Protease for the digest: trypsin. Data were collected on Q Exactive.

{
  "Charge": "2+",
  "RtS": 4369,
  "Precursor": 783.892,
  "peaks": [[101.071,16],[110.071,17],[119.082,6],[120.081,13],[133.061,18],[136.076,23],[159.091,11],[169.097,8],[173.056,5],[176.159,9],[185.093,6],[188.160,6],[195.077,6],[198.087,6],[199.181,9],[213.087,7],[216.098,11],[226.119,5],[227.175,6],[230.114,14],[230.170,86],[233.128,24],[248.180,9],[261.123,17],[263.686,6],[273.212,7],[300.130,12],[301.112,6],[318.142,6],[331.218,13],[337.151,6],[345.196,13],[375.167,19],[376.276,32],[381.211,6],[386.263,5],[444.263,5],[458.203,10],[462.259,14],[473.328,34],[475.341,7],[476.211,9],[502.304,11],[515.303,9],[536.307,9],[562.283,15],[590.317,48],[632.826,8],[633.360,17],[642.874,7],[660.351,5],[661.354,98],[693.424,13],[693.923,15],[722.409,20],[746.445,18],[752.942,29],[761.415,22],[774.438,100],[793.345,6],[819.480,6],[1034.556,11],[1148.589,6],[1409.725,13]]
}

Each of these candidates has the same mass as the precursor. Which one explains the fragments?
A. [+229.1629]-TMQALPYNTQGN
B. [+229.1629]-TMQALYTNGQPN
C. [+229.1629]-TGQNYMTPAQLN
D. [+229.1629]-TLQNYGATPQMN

Which one? A, [+229.1629]-TMQALPYNTQGN.

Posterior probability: 99%
Peak labels:
ion	m/z
immonium Q	101.071
y1+	133.061
immonium Y	136.076
y2-NH3+	173.056
tag ion	230.170
y3-H2O+	300.130
y3-NH3+	301.112
y3+	318.142
b1+	331.218
internal PYN	375.167
b2+	462.259
internal PYNT	476.211
b3+	590.317
a4+	633.360
b4+	661.354
a5+	746.445
b5+	774.438
y7+	793.345
b7+	1034.556
b8+	1148.589